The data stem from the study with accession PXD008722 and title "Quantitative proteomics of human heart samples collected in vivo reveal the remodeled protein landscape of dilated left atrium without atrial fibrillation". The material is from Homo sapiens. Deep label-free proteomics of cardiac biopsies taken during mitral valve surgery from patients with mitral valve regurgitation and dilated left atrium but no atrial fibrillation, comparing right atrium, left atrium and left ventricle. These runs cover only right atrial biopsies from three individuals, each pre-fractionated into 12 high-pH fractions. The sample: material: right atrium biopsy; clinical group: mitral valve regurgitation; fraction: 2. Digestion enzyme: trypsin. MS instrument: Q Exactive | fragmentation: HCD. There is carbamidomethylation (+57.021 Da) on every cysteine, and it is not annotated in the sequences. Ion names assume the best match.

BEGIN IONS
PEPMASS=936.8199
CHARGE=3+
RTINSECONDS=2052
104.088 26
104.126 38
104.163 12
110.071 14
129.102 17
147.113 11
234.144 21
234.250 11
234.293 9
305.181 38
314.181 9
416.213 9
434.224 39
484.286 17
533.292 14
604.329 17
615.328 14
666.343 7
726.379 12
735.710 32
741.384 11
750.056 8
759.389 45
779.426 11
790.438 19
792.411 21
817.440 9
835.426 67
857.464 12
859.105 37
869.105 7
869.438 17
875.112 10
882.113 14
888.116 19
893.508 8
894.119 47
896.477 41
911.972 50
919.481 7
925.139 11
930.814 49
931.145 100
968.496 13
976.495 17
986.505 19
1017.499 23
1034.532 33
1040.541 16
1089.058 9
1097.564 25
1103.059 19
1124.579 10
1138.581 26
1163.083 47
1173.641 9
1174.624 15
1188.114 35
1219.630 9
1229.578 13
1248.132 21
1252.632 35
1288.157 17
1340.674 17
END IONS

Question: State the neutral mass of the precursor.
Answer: The neutral mass is 2807.438 Da, from (m/z − 1.00728) × 3.

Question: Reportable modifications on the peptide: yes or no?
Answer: No modification to report.

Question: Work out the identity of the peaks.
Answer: 110.071 [imm(H)], 129.102 [y1-18], 147.113 [y1], 234.144 [y2], 305.181 [y3], 314.181 [b3], 416.213 [y4-18], 434.224 [y4], 484.286 [b5], 533.292 [y5], 604.329 [y6], 615.328 [b6], 741.384 [y7], 790.438 [b15^2], 857.464 [b8], 875.112 [y24^3], 894.119 [y25^3], 896.477 [b17^2], 911.972 [y17^2], 930.814 [p-18^3], 931.145 [p-17^3], 968.496 [b9-18], 976.495 [y18^2], 986.505 [b9], 1017.499 [y9], 1034.532 [b19^2], 1040.541 [y19^2], 1089.058 [y20-17^2], 1097.564 [y20^2], 1103.059 [b20^2], 1138.581 [b21^2], 1163.083 [y21^2], 1188.114 [b22^2], 1219.630 [y22^2], 1229.578 [y11], 1248.132 [y23^2], 1252.632 [b23^2], 1288.157 [b24^2], 1340.674 [y25^2]

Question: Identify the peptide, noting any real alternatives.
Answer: KGQGIMNKEPAVIGRPDFEHAVEASK
Confidence: 99%
Other contenders: -